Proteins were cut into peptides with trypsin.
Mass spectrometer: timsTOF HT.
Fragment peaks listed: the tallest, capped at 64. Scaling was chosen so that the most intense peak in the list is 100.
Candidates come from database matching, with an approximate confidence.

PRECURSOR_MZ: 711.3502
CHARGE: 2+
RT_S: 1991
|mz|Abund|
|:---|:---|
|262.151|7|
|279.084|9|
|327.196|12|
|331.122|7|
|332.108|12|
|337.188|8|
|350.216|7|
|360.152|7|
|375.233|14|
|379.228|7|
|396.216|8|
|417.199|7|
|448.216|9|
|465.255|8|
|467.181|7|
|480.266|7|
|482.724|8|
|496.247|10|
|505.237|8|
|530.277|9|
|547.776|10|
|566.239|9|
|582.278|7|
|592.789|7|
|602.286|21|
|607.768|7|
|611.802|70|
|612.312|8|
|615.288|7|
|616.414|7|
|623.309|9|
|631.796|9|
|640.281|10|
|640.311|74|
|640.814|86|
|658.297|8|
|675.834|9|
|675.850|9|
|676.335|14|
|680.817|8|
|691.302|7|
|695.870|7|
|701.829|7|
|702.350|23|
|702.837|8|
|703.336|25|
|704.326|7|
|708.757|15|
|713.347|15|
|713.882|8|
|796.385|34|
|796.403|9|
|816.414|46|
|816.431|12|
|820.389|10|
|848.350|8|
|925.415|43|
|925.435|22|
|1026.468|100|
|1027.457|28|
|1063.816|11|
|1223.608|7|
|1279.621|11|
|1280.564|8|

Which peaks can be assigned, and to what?
y2 262.151; y3 375.233; y6 796.385; y7 925.435; y8 1026.468; y10(2+) 611.802; y11 1279.621; y11(2+) 640.311; y12(2+) 675.834; y11-NH3(2+) 631.796; precursor-H2O(2+) 702.350; precursor-NH3(2+) 702.837; y11(2+) isotope 640.814; y12(2+) isotope 676.335

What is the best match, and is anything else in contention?
AAGPVTEEEYLSR
Chance of being right: 99%
Other possibilities: n/a
Probable co-eluting peptide: SEDYIITPQSDR [z=2] - b3 332.108; y4 505.237; y5 602.286; y6 703.336